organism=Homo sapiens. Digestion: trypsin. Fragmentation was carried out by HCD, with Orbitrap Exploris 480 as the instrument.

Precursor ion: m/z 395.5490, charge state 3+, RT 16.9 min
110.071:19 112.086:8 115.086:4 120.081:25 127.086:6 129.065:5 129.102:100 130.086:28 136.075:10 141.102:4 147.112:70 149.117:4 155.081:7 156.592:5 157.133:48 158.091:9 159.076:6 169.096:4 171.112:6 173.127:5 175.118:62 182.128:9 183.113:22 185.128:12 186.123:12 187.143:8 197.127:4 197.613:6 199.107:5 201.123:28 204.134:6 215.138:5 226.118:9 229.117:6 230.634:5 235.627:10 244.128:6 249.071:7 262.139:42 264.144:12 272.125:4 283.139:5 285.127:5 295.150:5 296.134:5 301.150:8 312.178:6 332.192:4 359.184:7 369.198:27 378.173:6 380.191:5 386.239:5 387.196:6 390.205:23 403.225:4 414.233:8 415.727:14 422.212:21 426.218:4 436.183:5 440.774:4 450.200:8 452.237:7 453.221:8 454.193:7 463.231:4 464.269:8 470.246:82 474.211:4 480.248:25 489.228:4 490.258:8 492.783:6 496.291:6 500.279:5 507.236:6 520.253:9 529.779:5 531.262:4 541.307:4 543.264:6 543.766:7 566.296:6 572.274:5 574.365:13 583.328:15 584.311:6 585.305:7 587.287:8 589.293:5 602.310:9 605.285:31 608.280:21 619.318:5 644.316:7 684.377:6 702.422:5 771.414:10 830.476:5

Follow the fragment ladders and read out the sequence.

Precursor record: m/z 395.5490 | charge 3+ | neutral mass 1183.625 Da.

Beginning at water plus a proton (19.018), read the y ions from the C-terminus:
y1 175.118: +156.100 = R
y2 312.178: +137.060 = H
y3 369.198: +57.020 = G
y4 470.246: +101.048 = T
y5 583.328: +113.082 = L/I
y6 684.377: +101.049 = T
y7 771.414: +87.037 = S
From the last y ion up to MH+: 413.22 = an open gap

b series from the N-terminal end, starting value H+ (1.007):
b2 186.123: +185.116 = possibly G + K (order not shown)
b3 301.150: +115.027 = D
b4 414.233: +113.083 = L/I
b6 602.310: +188.077 = possibly G + M, or S + T (order not shown)

Partial sequence: [185.116]DLSTLTGHR. Any L could be I.

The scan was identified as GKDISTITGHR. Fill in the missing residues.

185.116: GK, 185.116 by calculation
Total: 1183.631 Da calculated, 1183.625 Da from the precursor.

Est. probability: 99%
Marked peaks: 175.118 y1; 312.178 y2; 156.592 y2(2+); 369.198 y3; 470.246 y4; 235.627 y4(2+); 583.328 y5; 684.377 y6; 771.414 y7; 186.123 b2; 301.150 b3; 414.233 b4; 602.310 b6; 158.091 y1-NH3; 295.150 y2-NH3; 452.237 y4-H2O; 453.221 y4-NH3; 566.296 y5-NH3; 169.096 b2-NH3; 283.139 b3-H2O; 199.107 b4-NH3(2+); 386.239 a4; 296.134 internal TGH; 110.071 imm H; 112.086 imm R-NH3